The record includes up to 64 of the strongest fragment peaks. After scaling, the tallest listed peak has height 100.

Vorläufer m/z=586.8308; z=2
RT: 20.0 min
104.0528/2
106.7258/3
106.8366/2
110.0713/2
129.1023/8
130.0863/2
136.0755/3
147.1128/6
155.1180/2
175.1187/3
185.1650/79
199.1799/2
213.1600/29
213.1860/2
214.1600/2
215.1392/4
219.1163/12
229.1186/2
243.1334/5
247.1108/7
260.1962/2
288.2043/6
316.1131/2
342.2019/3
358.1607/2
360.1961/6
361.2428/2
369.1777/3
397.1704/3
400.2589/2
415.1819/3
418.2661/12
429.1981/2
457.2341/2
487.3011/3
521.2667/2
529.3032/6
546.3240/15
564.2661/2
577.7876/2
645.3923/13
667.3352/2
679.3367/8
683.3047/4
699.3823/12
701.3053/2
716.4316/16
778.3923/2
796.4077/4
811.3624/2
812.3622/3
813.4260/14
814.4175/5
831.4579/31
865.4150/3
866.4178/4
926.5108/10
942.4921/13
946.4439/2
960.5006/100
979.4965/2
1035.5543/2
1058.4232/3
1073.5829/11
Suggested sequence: VIEDAVQGTIK - 0.99
Elemental formula: C51H89N13O18
Error: +1.9 ppm
Matched intensity: 71%
Backbone bonds with an ion: 10 of 10
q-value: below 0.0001
Protein: Small ribosomal subunit protein uS8 (rpsH, F0RF06)
Residues: 50-60
What each peak is: 147.1128 = y1; 260.1962 = y2; 361.2428 = y3; 418.2661 = y4; 546.3240 = y5; 645.3923 = y6; 716.4316 = y7; 831.4579 = y8; 960.5006 = y9; 1073.5829 = y10; 213.1600 = b2; 342.2019 = b3; 457.2341 = b4; 129.1023 = y1-18; 130.0863 = y1-17; 400.2589 = y4-18; 529.3032 = y5-17; 942.4921 = y9-18; 185.1650 = a2; 215.1392 = internal-TI; 243.1334 = internal-IE; 316.1131 = internal-EDA; 358.1607 = internal-IED; 415.1819 = internal-EDAV; 429.1981 = internal-IEDA
Probable co-eluting peptide: M[+15.9949]VINPDVNVR, 2+, precursor 586.81. Ions: 175.1187 = y1; 247.1108 = b2; 360.1961 = b3; 487.3011 = y4; 699.3823 = y6; 813.4260 = y7; 926.5108 = y8

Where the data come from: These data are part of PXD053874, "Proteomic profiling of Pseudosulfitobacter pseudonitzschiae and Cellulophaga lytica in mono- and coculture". Organisms in this study: Cellulophaga lytica and Pseudosulfitobacter pseudonitzschiae. Sample details: material: cells from agar colonies; medium: RMAR agar (1.2% agar). The proteins had been digested by trypsin. MS2 spectra: HCD, acquired on Orbitrap Exploris 480.